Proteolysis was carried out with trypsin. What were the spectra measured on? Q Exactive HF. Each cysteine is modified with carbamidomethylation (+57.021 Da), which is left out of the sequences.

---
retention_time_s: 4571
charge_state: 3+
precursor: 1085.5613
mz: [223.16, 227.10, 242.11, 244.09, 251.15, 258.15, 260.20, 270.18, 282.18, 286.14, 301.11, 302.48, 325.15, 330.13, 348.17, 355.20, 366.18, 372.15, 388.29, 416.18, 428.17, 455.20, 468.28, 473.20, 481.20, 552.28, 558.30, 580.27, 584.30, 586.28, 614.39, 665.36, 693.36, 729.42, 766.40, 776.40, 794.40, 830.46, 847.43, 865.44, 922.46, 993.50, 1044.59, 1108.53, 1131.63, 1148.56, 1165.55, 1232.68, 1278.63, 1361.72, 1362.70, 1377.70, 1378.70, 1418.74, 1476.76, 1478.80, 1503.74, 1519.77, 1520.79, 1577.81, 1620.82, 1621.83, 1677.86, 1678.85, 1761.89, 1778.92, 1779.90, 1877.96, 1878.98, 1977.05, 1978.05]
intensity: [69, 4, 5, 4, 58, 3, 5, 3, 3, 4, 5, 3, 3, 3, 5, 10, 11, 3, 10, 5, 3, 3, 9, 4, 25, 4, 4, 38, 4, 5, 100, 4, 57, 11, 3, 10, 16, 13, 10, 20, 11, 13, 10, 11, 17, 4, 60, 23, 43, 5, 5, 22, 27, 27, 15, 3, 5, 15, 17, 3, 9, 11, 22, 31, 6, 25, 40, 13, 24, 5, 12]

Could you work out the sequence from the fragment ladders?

With a charge of 3+, the precursor at m/z 1085.5613 amounts to 3253.662 Da as a neutral molecule.

The y ions, taken from the C-terminus, build up from water plus a proton (19.018):
y2 260.20: +241.18 = a gap, perhaps K + L/I
y3 388.29: +128.09 = K
y5 614.39: +226.10 = a gap, perhaps E + P
y6 729.42: +115.03 = D
y7 830.46: +101.04 = T
y9 1044.59: +214.13 = a gap, perhaps L/I + T
y10 1131.63: +87.04 = S
y11 1232.68: +101.05 = T
y12 1361.72: +129.04 = E
y13 1418.74: +57.02 = G
y14 1519.77: +101.03 = T
y15 1620.82: +101.05 = T
y16 1677.86: +57.04 = G
y17 1778.92: +101.06 = T
y19 1977.05: +198.13 = a mass that would fit V + V
End of the y ladder to MH+: 1277.62 = an open gap

From a start of one proton (1.007), the b ions read from the N-terminal end:
b2 251.15: +250.14 = a gap, perhaps H + L/I
b3 366.18: +115.03 = D
b4 481.20: +115.02 = D
b5 580.27: +99.07 = V
b6 693.36: +113.09 = L/I
b7 794.40: +101.04 = T
b8 865.44: +71.04 = A
b9 922.46: +57.02 = G
b10 993.50: +71.04 = A
b11 1108.53: +115.03 = D
b12 1165.55: +57.02 = G
b13 1278.63: +113.08 = L/I
b14 1377.70: +99.07 = V
b15 1476.76: +99.06 = V
b16 1577.81: +101.05 = T

From these steps alone: <250.14>DDVLTAGADGLVVTGTTGETS<214.13>TD<226.10>K<241.18>. Mass does not tell L from I, so L stands for either.

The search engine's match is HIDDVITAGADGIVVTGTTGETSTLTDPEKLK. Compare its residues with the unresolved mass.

250.14: HI, 250.143 by calculation
214.13: TL, 214.132 by calculation
226.10: PE, 226.095 by calculation
241.18: LK, 241.179 by calculation
The peptide's calculated mass is 3253.657 Da.

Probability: 99%
What each peak is:
mz,ion
223.16,a_2
227.10,internal PE
244.09,internal GAD
251.15,b_2
258.15,internal EK
260.20,y_2
270.18,internal GIV
286.14,internal DGI
301.11,internal GADG
330.13,internal DDV
348.17,b_3-H2O
355.20,internal PEK
366.18,b_3
388.29,y_3
468.28,internal PEKL
481.20,b_4
552.28,a_5
580.27,b_5
614.39,y_5
665.36,a_6
693.36,b_6
729.42,y_6
776.40,b_7-H2O
794.40,b_7
830.46,y_7
847.43,b_8-H2O
865.44,b_8
922.46,b_9
993.50,b_10
1044.59,y_9
1108.53,b_11
1131.63,y_10
1165.55,b_12
1232.68,y_11
1278.63,b_13
1361.72,y_12
1377.70,b_14
1378.70,b_14 isotope
1418.74,y_13
1476.76,b_15
1519.77,y_14
1577.81,b_16
1620.82,y_15
1621.83,y_15 isotope
1677.86,y_16
1678.85,y_16 isotope
1761.89,y_17-NH3
1778.92,y_17
1877.96,y_18
1878.98,y_18 isotope
1977.05,y_19
1978.05,y_19 isotope